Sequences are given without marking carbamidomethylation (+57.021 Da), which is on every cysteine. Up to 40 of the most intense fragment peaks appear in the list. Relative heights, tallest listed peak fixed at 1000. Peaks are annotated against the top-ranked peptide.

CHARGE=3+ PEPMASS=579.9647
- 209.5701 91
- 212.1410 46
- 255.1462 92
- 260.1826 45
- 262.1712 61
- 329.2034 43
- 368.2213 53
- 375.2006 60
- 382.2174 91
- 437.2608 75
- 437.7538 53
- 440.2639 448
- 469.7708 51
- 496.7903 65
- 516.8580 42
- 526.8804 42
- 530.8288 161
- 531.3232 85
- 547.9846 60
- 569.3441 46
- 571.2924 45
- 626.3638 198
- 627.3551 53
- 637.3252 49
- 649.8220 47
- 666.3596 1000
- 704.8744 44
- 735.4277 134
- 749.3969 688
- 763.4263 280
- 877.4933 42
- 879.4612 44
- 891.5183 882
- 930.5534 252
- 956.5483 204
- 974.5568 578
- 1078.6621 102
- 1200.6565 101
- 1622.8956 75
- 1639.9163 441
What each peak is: 440.2639 [y4]; 666.3596 [y6]; 569.3441 [b5]; 626.3638 [b6]; 763.4263 [b7]; 382.2174 [b7^2]; 891.5183 [b8]; 649.8220 [b11^2]; 255.1462 [y2-17]; 749.3969 [y7-98]; 375.2006 [y7-98^2]; 877.4933 [y8-98]; 437.2608 [b8-18^2]; 437.7538 [b8-17^2]; 974.5568 [b9-98]; 1200.6565 [b11-98]; 735.4277 [a7]
Best candidate: RAEVLGHKT[Phospho]PEPAPR (0.90)
Elemental formula: C72H121N24O24P
Calculated monoisotopic mass: 1736.8723 Da
Mass error: -0.0 ppm
Share of listed intensity explained: 69%
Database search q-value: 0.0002
Species: Homo sapiens
Precursor neutral mass: 1736.872 Da
Stretches of unproven order: R1-L5, P10-E11, P12-R15

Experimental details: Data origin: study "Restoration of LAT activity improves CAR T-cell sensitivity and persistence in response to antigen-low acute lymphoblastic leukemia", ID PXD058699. Organism: Homo sapiens. Digested with trypsin. Acquisition instrument: Q Exactive HF-X. Multiply charged fragments may be listed at their singly charged m/z, since the data were charge-deconvoluted.